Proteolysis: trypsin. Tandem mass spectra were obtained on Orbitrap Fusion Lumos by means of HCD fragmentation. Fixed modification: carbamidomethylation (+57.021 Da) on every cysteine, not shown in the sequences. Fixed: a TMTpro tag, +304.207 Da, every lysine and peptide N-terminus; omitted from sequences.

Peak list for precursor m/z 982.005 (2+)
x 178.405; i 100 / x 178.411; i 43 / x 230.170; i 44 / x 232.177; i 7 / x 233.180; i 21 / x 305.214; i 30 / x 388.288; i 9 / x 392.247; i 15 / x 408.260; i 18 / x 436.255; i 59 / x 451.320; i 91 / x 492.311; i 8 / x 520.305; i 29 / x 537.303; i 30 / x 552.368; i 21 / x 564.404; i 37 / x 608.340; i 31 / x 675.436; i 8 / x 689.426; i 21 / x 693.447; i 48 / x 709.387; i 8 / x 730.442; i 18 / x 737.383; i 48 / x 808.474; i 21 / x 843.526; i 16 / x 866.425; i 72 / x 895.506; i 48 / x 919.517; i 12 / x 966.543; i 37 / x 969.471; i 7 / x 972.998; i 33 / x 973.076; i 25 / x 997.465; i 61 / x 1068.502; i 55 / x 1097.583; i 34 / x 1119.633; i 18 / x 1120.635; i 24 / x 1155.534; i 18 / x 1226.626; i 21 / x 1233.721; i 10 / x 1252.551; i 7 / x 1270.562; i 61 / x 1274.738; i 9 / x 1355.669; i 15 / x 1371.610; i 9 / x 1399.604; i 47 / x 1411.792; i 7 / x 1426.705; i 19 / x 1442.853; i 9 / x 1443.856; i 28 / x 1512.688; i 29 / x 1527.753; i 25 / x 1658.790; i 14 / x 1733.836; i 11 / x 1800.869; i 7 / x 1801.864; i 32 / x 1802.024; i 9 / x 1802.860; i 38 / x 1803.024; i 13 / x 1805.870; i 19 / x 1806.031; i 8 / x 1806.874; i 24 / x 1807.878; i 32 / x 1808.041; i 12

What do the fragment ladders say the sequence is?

The 2+ precursor at m/z 982.005 corresponds to a neutral mass of 1961.995 Da.

The y series goes from the C-terminus, and its starting value is water plus a proton (19.018):
y1 451.320: +432.302 = K(+304.21)
y2 564.404: +113.084 = L/I
y3 693.447: +129.043 = E
y4 808.474: +115.027 = D
y5 895.506: +87.032 = S
y6 966.543: +71.037 = A
y7 1097.583: +131.040 = M
y8 1226.626: +129.043 = E
y9 1355.669: +129.043 = E
y10 1426.705: +71.036 = A
y11 1527.753: +101.048 = T
What is left from the last y ion to MH+: 435.25 = M with the terminal +304.21

In the b series, reading runs from the N-terminus and begins at a proton (1.007):
b1 436.255: +435.248 = M with the terminal +304.21
b2 537.303: +101.048 = T
b3 608.340: +71.037 = A
b4 737.383: +129.043 = E
b5 866.425: +129.042 = E
b6 997.465: +131.040 = M
b7 1068.502: +71.037 = A
b8 1155.534: +87.032 = S
b9 1270.562: +115.028 = D
b10 1399.604: +129.042 = E
b11 1512.688: +113.084 = L/I
Subtracting water and the last b ion from MH+: 432.30 = K(+304.21)

Peptide matched to the spectrum: MTAEEMASDELK, computed mass 1961.994 Da. The mass differences alone cannot distinguish L from I.

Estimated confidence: secure
Peaks accounted for: y1 (451.320) | y2 (564.404) | y3 (693.447) | y4 (808.474) | y5 (895.506) | y6 (966.543) | y7 (1097.583) | y8 (1226.626) | y9 (1355.669) | y10 (1426.705) | y11 (1527.753) | b1 (436.255) | b2 (537.303) | b3 (608.340) | b4 (737.383) | b5 (866.425) | b6 (997.465) | b7 (1068.502) | b8 (1155.534) | b9 (1270.562) | b10 (1399.604) | b11 (1512.688) | y3-H2O (675.436) | b9-H2O (1252.551) | a1 (408.260) | a4 (709.387) | a6 (969.471) | a10 (1371.610) | prec-H2O++ (972.998) | cleaved tag (305.214)